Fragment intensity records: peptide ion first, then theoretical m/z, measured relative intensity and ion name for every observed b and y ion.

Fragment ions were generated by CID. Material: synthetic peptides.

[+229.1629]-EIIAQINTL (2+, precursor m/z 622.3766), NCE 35
233.150 / 0.11 [y(2)]
347.193 / 0.29 [y(3)]
359.213 / 0.04 [b(1)]
460.277 / 0.21 [y(4)]
472.297 / 0.11 [b(2)]
585.381 / 0.36 [b(3)]
588.335 / 0.29 [y(5)]
656.418 / 0.25 [b(4)]
659.372 / 0.25 [y(6)]
772.456 / 0.11 [y(7)]
784.477 / 0.54 [b(5)]
885.540 / 0.04 [y(8)]
897.561 / 1.00 [b(6)]
1011.604 / 0.36 [b(7)]

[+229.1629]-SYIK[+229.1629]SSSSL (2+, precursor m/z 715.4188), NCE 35
317.202 / 0.27 [b(1)]
475.807 / 0.80 [b(4) 2+]
480.230 / 0.47 [y(5)]
519.323 / 0.26 [b(5) 2+]
562.839 / 1.00 [b(6) 2+]
593.350 / 0.43 [b(3)]
606.355 / 0.78 [b(7) 2+]
649.871 / 0.75 [b(8) 2+]
837.488 / 0.70 [y(6)]
950.572 / 0.51 [y(7)]
1037.640 / 0.04 [b(5)]
1113.635 / 0.44 [y(8)]
1124.672 / 0.04 [b(6)]
1211.704 / 0.01 [b(7)]

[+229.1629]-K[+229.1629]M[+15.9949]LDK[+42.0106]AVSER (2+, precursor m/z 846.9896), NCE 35
391.194 / 0.03 [y(3)]
490.262 / 0.02 [y(4)]
561.299 / 0.04 [y(5)]
566.844 / 0.01 [b(5) 2+]
587.428 / 0.08 [b(1)]
602.362 / 0.03 [b(6) 2+]
651.896 / 0.04 [b(7) 2+]
695.412 / 0.01 [b(8) 2+]
731.405 / 1.00 [y(6)]
734.464 / 0.02 [b(2)]
759.934 / 0.04 [b(9) 2+]
959.516 / 0.03 [y(8)]
962.575 / 0.43 [b(4)]
1106.551 / 0.04 [y(9)]
1132.680 / 0.02 [b(5)]
1203.717 / 0.01 [b(6)]
1302.786 / 0.03 [b(7)]
1518.860 / 0.06 [b(9)]

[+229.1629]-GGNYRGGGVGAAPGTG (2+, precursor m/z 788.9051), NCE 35
287.192 / 0.01 [b(1)]
331.161 / 0.21 [y(4)]
402.198 / 0.06 [y(5)]
458.256 / 0.03 [b(3)]
474.746 / 0.02 [b(8) 2+]
524.280 / 0.03 [b(9) 2+]
530.257 / 0.04 [y(7)]
552.791 / 0.14 [b(10) 2+]
588.310 / 0.59 [b(11) 2+]
621.319 / 0.02 [b(4)]
623.828 / 1.00 [b(12) 2+]
672.354 / 0.14 [b(13) 2+]
700.865 / 0.21 [b(14) 2+]
751.389 / 0.37 [b(15) 2+]
777.421 / 0.04 [b(5)]
834.442 / 0.01 [b(6)]
891.463 / 0.02 [b(7)]
948.485 / 0.03 [b(8)]
956.491 / 0.03 [y(12)]
1047.553 / 0.06 [b(9)]
1104.575 / 0.04 [b(10)]
1119.554 / 0.03 [y(13)]
1175.612 / 0.16 [b(11)]
1246.649 / 0.72 [b(12)]
1290.619 / 0.03 [y(15)]